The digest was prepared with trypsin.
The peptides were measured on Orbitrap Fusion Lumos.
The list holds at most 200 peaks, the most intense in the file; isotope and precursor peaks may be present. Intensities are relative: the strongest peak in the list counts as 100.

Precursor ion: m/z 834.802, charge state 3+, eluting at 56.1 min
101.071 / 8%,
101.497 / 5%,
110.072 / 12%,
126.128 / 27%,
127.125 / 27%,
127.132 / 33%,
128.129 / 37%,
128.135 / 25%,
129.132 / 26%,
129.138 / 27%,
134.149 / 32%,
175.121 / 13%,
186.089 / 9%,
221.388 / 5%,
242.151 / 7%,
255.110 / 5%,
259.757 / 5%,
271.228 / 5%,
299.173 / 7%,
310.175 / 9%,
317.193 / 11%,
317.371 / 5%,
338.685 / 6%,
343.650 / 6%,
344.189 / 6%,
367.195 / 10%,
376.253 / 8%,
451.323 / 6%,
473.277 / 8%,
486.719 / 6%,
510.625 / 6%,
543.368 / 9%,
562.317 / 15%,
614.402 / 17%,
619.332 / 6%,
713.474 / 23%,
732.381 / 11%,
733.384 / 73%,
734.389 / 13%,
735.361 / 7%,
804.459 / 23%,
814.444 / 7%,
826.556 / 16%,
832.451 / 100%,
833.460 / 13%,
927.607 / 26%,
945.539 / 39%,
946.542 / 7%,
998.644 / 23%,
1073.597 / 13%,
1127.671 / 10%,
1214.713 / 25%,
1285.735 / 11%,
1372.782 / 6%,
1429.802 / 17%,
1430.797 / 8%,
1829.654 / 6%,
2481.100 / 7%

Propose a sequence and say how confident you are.
  [TMTpro]-AGEGGGVIQGSASEATLVALLAAR (prob. 0.99)

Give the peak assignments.
101.07,Imm-Q
126.13,reporter ion
127.13,reporter ion
127.13,reporter ion
128.13,reporter ion
128.14,reporter ion
129.13,reporter ion
129.14,reporter ion
134.15,reporter ion
175.12,y1
186.09,int. QG
242.15,int. IQ
299.17,int. IQG
317.19,y3
376.25,b1
543.37,y5
562.32,b3
614.40,y6
619.33,b4
713.47,y7
733.38,b6
734.39,b6 isotope
804.46,a7
814.44,b7-H2O
826.56,y8
832.45,b7
833.46,b7 isotope
927.61,y9
945.54,b8
946.54,b8 isotope
998.64,y10
1073.60,b9
1127.67,y11
1214.71,y12
1285.74,y13
1372.78,y14
1429.80,y15
1430.80,y15 isotope